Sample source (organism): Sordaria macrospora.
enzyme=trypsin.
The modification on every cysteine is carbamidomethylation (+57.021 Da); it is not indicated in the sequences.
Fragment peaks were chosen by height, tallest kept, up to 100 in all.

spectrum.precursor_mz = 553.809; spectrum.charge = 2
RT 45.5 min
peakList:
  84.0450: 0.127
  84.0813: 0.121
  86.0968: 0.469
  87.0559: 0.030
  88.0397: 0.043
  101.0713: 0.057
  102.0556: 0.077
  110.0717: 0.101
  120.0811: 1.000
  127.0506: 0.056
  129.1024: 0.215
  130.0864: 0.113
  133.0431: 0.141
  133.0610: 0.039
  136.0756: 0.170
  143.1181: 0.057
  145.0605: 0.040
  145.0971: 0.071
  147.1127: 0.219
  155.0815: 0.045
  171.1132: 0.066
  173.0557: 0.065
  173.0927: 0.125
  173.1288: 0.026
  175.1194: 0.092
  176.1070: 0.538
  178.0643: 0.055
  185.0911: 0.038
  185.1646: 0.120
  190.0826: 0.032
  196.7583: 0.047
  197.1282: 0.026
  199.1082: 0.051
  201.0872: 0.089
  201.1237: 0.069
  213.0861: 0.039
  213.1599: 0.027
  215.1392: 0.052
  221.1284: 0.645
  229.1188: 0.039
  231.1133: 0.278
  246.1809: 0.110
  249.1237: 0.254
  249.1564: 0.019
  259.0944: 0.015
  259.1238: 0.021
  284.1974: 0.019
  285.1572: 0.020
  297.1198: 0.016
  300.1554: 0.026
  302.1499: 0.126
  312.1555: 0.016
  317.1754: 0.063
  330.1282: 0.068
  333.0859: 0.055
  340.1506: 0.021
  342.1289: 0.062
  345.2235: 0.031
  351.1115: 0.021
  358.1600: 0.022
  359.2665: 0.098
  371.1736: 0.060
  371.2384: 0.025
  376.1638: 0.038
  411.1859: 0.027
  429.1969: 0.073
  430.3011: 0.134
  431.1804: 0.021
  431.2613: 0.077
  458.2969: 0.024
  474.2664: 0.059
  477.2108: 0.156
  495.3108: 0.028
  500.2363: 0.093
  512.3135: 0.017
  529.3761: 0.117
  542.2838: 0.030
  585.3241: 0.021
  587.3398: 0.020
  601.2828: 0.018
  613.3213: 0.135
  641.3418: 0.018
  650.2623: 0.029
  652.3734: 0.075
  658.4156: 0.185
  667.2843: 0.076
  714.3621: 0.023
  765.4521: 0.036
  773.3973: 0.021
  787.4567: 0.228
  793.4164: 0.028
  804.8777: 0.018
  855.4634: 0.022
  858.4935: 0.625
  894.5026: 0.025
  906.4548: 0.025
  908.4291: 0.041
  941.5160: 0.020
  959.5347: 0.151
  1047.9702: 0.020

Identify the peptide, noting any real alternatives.
FTAEEVALVK [very high]

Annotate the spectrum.
120.0811 (F immonium); 221.1284 (a2); 858.4935 (y8); 86.0968 (L/I immonium); 231.1133 (b2-H2O); 249.1237 (b2); 787.4567 (y7); 147.1127 (y1); 129.1024 (y1-H2O); 658.4156 (y6); 959.5347 (y9); 430.3011 (y4); 84.0450 (E-H2O immonium); 302.1499 (b3-H2O); 173.0927 (internal-TA); 84.0813 (K-NH3 immonium); 185.1646 (internal-LV-CO); 529.3761 (y5); 130.0864 (y1-NH3); 246.1809 (y2); 359.2665 (y3); 201.0872 (internal-AE); 102.0556 (E immonium); 429.1969 (internal-AEEV); 145.0971 (internal-TA-CO); 201.1237 (internal-EV-CO); 330.1282 (internal-AEE); 171.1132 (internal-VA); 143.1181 (internal-VA-CO); 155.0815 (internal-TA-H2O); 229.1188 (internal-EV); 213.1599 (internal-LV); 300.1554 (internal-EVA); 358.1600 (internal-EEV); 340.1506 (internal-EEV-H2O); 431.1804 (internal-TAEE); 284.1974 (internal-VAL); 259.0944 (internal-EE)

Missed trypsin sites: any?
None were missed.

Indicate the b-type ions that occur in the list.
b2.

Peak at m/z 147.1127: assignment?
m/z 147.1127 is identified as y1, representing the last residue (K), charge 1+.